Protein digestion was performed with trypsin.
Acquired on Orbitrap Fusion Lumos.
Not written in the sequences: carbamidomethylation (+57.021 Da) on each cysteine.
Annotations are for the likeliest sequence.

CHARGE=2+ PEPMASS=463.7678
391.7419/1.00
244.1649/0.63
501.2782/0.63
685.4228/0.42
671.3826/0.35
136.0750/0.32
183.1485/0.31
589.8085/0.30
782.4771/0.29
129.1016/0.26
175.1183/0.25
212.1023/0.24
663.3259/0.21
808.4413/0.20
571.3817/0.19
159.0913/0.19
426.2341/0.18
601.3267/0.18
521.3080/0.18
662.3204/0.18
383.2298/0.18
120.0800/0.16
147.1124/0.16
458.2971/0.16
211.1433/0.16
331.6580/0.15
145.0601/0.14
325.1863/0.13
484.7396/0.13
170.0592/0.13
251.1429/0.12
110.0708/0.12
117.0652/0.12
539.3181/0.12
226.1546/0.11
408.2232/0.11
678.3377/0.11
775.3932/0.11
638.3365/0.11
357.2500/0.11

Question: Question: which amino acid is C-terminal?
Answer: The residue is lysine (K).

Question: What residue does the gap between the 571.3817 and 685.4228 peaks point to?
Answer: The gap comes to 114.0411. The residue that fits is asparagine (N), residue mass 114.0429.

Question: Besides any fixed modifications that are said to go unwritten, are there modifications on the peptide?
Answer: No, none to report.

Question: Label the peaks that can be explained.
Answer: 147.1124 y_1 +K, 244.1649 y_2 +P, 357.2500 y_3 +L, 458.2971 y_4 +T, 571.3817 y_5 +L, 685.4228 y_6 +N, 782.4771 y_7 +P, 391.7419 y_7++, 145.0601 b_2 +GS, 129.1016 y_1-H2O, 226.1546 y_2-H2O, 383.2298 y_7-NH3++, 117.0652 a_2, 325.1863 internal PNL, 426.2341 internal PNLT, 539.3181 internal PNLTL

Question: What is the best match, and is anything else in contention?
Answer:
  GSPNLTLPK 99%
Probable second peptide in the scan: LPPLCHGLPTQR, charge 3, m/z 463.59; its peaks: 175.1183 y_1, 211.1433 b_2, 501.2782 y_4, 671.3826 y_6, 775.3932 b_7, 808.4413 y_7